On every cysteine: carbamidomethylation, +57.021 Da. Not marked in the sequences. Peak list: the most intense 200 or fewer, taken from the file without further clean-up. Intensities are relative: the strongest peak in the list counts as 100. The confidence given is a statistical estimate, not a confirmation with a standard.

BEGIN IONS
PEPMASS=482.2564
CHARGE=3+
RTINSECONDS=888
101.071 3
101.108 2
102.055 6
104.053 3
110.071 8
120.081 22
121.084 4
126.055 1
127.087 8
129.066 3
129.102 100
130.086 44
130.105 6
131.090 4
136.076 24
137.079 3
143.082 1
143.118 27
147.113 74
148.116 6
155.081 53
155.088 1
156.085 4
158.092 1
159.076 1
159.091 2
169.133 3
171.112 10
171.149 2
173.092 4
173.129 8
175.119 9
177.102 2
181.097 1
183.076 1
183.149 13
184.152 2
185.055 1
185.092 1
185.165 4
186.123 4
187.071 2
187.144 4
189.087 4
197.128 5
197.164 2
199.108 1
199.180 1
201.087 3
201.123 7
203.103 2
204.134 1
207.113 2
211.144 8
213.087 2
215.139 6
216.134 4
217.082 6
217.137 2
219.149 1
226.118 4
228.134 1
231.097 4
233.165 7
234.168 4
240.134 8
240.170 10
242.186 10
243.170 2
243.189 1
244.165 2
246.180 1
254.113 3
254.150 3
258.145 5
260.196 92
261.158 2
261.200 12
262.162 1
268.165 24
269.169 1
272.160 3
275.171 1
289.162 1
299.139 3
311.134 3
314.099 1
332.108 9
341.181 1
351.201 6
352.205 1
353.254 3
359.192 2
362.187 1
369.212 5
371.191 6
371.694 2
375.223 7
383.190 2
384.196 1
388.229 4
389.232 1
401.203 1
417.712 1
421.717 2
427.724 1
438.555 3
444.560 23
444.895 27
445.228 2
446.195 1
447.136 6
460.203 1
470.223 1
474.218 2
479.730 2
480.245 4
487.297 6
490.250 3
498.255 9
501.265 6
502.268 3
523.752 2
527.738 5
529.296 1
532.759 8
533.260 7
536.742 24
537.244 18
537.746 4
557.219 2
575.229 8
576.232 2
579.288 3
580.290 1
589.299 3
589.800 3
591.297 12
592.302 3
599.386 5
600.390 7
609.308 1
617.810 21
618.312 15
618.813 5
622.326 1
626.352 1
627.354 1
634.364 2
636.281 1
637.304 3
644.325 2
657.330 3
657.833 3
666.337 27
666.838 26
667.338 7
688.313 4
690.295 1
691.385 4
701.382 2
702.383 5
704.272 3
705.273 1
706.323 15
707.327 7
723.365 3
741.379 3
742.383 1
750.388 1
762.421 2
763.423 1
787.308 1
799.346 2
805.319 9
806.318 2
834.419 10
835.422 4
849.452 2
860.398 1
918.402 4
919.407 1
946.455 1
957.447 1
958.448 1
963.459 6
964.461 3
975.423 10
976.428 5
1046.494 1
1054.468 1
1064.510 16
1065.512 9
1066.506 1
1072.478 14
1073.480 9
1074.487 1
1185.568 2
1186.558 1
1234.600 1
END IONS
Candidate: LPGITEKDTDDIK (99%)
PTMs: none; Calculated monoisotopic mass: 1443.7457 Da; Precursor error: +1.2 ppm; Share of listed intensity explained: 57%; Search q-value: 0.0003; Observed mass: 1443.747 Da
Fragment matches:
| m/z | ion |
|---|---|
| 147.113 | y(1) |
| 260.196 | y(2) |
| 375.223 | y(3) |
| 490.250 | y(4) |
| 591.297 | y(5) |
| 706.323 | y(6) |
| 834.419 | y(7) |
| 417.712 | y(7)++ |
| 963.459 | y(8) |
| 1064.510 | y(9) |
| 532.759 | y(9)++ |
| 589.299 | y(10)++ |
| 617.810 | y(11)++ |
| 666.337 | y(12)++ |
| 444.560 | y(12)+++ |
| 211.144 | b(2) |
| 268.165 | b(3) |
| 1185.568 | b(11) |
| 129.102 | y(1)-H2O |
| 130.086 | y(1)-NH3 |
| 242.186 | y(2)-H2O |
| 243.170 | y(2)-NH3 |
| 688.313 | y(6)-H2O |
| 1046.494 | y(9)-H2O |
| 523.752 | y(9)-H2O++ |
| 657.330 | y(12)-H2O++ |
| 183.149 | a(2) |
| 240.170 | a(3) |
| 254.150 | internal GIT-H2O |
| 272.160 | internal GIT |
| 314.099 | internal DTD-H2O |
| 332.108 | internal DTD |
| 341.181 | internal TEK-H2O |
| 359.192 | internal TEK |
| 369.212 | internal PGIT |
| 401.203 | internal GITE |
| 447.136 | internal DTDD |
| 460.203 | internal KDTD |
| 474.218 | internal TEKD |
| 498.255 | internal PGITE |
| 626.352 | internal PGITEK |
| 101.108 | immonium K |
| 102.055 | immonium E |
| 130.105 | y(1)-H2O isotope |
| 131.090 | y(1)-NH3 isotope |
| 148.116 | y(1) isotope |
| 184.152 | a(2) isotope |
| 243.189 | y(2)-H2O isotope |
| 261.200 | y(2) isotope |
| 269.169 | b(3) isotope |
| 444.895 | y(12)+++ isotope |
| 445.228 | y(12)+++ 2nd isotope |
| 533.260 | y(9)++ isotope |
| 589.800 | y(10)++ isotope |
| 592.302 | y(5) isotope |
| 618.312 | y(11)++ isotope |
| 618.813 | y(11)++ 2nd isotope |
| 657.833 | y(12)-H2O++ isotope |
| 666.838 | y(12)++ isotope |
| 667.338 | y(12)++ 2nd isotope |
| 707.327 | y(6) isotope |
| 835.422 | y(7) isotope |
| 964.461 | y(8) isotope |
| 1065.512 | y(9) isotope |
| 1066.506 | y(9) 2nd isotope |

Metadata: The proteins had been digested by trypsin. Instrument: Q Exactive (fragmentation by HCD).